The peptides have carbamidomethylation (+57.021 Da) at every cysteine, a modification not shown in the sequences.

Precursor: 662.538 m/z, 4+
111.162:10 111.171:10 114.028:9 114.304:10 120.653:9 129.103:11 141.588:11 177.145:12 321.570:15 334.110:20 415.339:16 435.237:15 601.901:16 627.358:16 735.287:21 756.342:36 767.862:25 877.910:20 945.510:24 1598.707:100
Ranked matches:
1. DAM[Oxidation]ICAGASGVSSCM[Oxidation]GDSGGPLVCKK, high, 90%
Explained intensity: 55%
Bond coverage: 6 of 25
Stretches of unproven order: D1-M3, I4-G7, A8-S9, G10-V11, S13-V23, C24-K26
Annotation: 1598.707 is y15, 756.342 is y14^2, 735.287 is b7, 877.910 is y17^2, 334.110 is b3, 435.237 is y3, 129.103 is y1-18

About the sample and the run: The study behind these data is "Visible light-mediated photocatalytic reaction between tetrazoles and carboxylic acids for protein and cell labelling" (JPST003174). Peptides were generated by digestion with trypsin. Tandem mass spectra were obtained by HCD.